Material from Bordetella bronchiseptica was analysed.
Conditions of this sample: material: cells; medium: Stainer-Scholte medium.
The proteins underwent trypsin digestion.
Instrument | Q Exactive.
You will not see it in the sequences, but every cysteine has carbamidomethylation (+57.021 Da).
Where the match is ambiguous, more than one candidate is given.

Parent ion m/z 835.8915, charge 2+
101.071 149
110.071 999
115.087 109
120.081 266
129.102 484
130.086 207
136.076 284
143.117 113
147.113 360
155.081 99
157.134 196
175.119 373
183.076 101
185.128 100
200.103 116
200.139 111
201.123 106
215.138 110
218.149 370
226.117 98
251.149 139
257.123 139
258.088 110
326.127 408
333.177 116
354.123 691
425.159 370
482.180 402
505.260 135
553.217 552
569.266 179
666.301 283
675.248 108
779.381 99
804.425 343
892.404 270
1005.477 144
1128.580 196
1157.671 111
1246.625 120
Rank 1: (+27.99)-MGHAGALISGGADTADAK, 0.90
Mods: formylation on the N-terminus | Theoretical neutral mass: 1669.7730 Da | Matched intensity: 69% | Bond coverage: 10 of 17 | Protein match: Succinate--CoA ligase [ADP-forming] subunit alpha (sucD, A0ABR4RC28) | Position in protein: 250-267 | Protein's organism: Bordetella bronchiseptica | Observed mass: 1669.768 Da
Peak annotations:
110.071  imm. H
129.102  y1-H2O
130.086  y1-NH3
147.113  y1
157.134  int(AL-CO)
185.128  int(AL)
200.103  int(AGA)
200.139  y2-H2O
201.123  y2-NH3
218.149  y2
326.127  a3
333.177  y3
354.123  b3
425.159  b4
482.180  b5
505.260  y5
553.217  b6
666.301  b7
779.381  b8
892.404  y10
1005.477  y11
1246.625  y14